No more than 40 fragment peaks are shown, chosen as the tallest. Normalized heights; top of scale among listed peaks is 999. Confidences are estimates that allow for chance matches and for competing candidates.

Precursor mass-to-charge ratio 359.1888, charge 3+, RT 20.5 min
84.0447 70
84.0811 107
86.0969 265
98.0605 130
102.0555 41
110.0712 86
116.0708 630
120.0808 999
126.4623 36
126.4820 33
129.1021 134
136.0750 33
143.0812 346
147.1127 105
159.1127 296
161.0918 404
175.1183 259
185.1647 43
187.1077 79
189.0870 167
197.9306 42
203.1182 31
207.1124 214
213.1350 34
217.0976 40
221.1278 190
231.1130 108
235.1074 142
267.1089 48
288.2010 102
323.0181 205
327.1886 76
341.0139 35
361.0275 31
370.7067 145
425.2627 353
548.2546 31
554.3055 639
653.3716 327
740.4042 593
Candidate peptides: {"STFSVEHIR": 0.99}
Modified residues: none
Molecular formula: C47H74N14O15
Intensity explained: 70%
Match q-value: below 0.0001
Source protein: E3 ubiquitin-protein ligase listerin (SMACR_04659, A0A8S8ZRZ2)
Protein positions: 1350-1358
Order not shown by the fragments: S1-T2
Peak assignments: 84.04 [imm. E-H2O], 86.10 [imm. L/I], 102.06 [imm. E], 110.07 [imm. H], 120.08 [imm. F], 159.11 [internal-SV-CO], 161.09 [a2], 175.12 [y1], 187.11 [internal-SV], 189.09 [b2], 207.11 [internal-FS-CO], 213.14 [y3(2+)], 217.10 [internal-FS-H2O], 235.11 [internal-FS], 267.11 [internal-EH], 288.20 [y2], 327.19 [y5(2+)], 370.71 [y6(2+)], 425.26 [y3], 554.31 [y4], 653.37 [y5], 740.40 [y6]

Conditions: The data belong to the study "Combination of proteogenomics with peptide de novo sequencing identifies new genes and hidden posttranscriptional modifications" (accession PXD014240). The sample originates from Sordaria macrospora. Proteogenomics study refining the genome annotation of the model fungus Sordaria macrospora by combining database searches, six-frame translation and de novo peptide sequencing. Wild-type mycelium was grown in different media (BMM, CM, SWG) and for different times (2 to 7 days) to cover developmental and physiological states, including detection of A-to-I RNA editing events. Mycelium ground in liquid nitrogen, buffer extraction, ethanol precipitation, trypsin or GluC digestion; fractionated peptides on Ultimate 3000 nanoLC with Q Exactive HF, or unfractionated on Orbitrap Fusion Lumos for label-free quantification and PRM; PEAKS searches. Sample details: strain: R19027 (wild type); genotype: wild type; genome: PRJNA391581; material: mycelium; time: 7 days; medium: BMM liquid medium; method: trypsin digestion, pH 8. The digest was prepared with trypsin.